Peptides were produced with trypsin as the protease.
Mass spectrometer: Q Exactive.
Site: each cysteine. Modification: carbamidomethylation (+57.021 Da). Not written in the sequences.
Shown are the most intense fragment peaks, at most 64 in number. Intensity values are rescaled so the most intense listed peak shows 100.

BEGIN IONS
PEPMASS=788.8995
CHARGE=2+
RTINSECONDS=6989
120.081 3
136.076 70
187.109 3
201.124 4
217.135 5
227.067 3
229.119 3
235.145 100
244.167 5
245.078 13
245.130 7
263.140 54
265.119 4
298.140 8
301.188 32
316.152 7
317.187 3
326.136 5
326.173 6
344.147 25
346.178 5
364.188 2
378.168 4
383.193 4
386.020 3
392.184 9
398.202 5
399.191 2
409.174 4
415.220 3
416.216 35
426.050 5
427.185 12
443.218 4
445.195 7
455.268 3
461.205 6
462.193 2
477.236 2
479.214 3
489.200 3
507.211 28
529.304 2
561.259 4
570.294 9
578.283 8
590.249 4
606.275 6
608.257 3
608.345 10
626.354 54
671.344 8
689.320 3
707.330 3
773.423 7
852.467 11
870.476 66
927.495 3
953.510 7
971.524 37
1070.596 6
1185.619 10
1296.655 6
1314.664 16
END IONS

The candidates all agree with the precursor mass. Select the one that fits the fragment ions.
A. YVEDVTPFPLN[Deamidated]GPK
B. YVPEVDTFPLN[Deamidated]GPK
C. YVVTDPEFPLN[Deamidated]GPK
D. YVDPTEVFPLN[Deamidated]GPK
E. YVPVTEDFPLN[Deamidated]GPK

Answer: A
Match counts for b and y ions: 16 for A, 8 for B, 9 for C, 9 for D and 8 for E.

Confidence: 99%
Interpreted peaks:
mz,ion
244.167,y2
301.188,y3
416.216,y4
529.304,y5
626.354,y6
773.423,y7
870.476,y8
971.524,y9
1070.596,y10
1185.619,y11
1314.664,y12
263.140,b2
392.184,b3
507.211,b4
606.275,b5
707.330,b6
398.202,y4-H2O
399.191,y4-NH3
953.510,y9-H2O
1296.655,y12-H2O
245.130,b2-H2O
489.200,b4-H2O
689.320,b6-H2O
235.145,a2
364.188,a3
479.214,a4
578.283,a5
201.124,int(VT)
227.067,int(ED-H2O)
229.119,int(VE)
245.078,int(ED)
298.140,int(DVT-H2O)
316.152,int(DVT)
326.136,int(VED-H2O)
326.173,int(PLN[Deamidated])
344.147,int(VED)
346.178,int(TPF)
383.193,int(PLN[Deamidated]G)
443.218,int(VEDV)
445.195,int(EDVT)
455.268,int(PFPL)
570.294,int(PFPLN[Deamidated])
120.081,immonium F
136.076,immonium Y